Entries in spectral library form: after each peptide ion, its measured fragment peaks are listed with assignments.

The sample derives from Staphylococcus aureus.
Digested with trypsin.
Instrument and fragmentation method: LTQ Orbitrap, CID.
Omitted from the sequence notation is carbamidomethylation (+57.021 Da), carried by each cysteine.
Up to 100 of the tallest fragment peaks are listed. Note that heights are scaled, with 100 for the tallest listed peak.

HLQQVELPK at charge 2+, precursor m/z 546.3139
147.638	1	?
178.134	5	?
223.155	15	a2
226.155	8	y2-H2O
242.149	2	internal LQ
244.166	26	y2
251.150	39	b2
267.817	2	?
289.705	1	?
344.172	2	?
357.250	20	y3
361.199	11	b3-H2O
379.209	2	b3
417.221	2	?
440.954	2	?
469.275	2	y8-NH3 2+
477.785	4	y8 2+
486.293	7	y4
497.646	2	?
507.268	4	b4
528.140	17	?
528.795	10	?
529.020	3	?
529.134	5	?
536.742	3	?
537.266	2	?
537.309	23	p-H2O 2+
537.803	11	p-NH3 2+
585.361	7	y5
606.335	8	b5
696.395	3	y6-NH3
707.382	2	a6
713.418	17	y6
718.354	2	b6-NH3
735.379	34	b6
737.423	2	?
752.352	12	?
752.910	2	?
758.359	2	?
820.468	7	a7
823.467	9	y7-H2O
824.454	24	y7-NH3
830.451	3	b7-H2O
831.440	9	b7-NH3
841.478	100	y7
848.462	79	b7
954.562	29	y8
Estimated probability: 0.99

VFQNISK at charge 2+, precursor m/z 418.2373
120.081	1	imm. F
147.113	1	y1
175.119	1	?
192.015	3	?
199.072	1	?
208.010	1	?
210.026	4	?
213.614	1	?
219.149	36	a2
226.020	13	?
234.145	4	y2
247.144	27	b2
249.133	2	?
305.675	8	?
310.023	1	?
314.099	1	?
324.630	1	?
325.131	1	?
328.963	1	?
329.963	1	?
333.635	1	?
347.974	1	?
348.214	2	?
357.141	1	?
360.149	3	?
362.217	17	?
362.243	1	?
367.222	2	?
368.704	6	y6 2+
369.154	2	?
374.243	2	?
374.865	1	?
375.202	5	b3
382.190	2	?
385.136	6	?
387.272	3	?
390.222	4	?
396.881	2	?
400.168	1	?
400.195	2	?
400.986	3	?
401.034	3	?
402.015	2	?
405.873	2	?
406.203	5	?
406.539	13	?
406.871	11	?
408.728	1	?
409.205	1	?
409.234	2	p-H2O 2+
409.724	7	p-NH3 2+
411.876	95	?
412.210	65	?
412.544	17	?
424.178	2	?
426.246	10	?
435.225	1	?
461.272	12	y4
461.765	5	?
489.246	2	b4
493.265	1	?
493.767	2	?
495.185	1	?
508.219	1	?
513.196	4	?
515.331	4	?
519.278	6	?
571.321	3	y5-H2O
572.306	5	y5-NH3
574.332	2	a5
585.303	2	b5-NH3
589.331	100	y5
602.330	4	b5
626.278	3	?
671.349	1	b6-H2O
689.362	1	b6
736.399	16	y6
739.362	1	?
Estimated probability: 0.99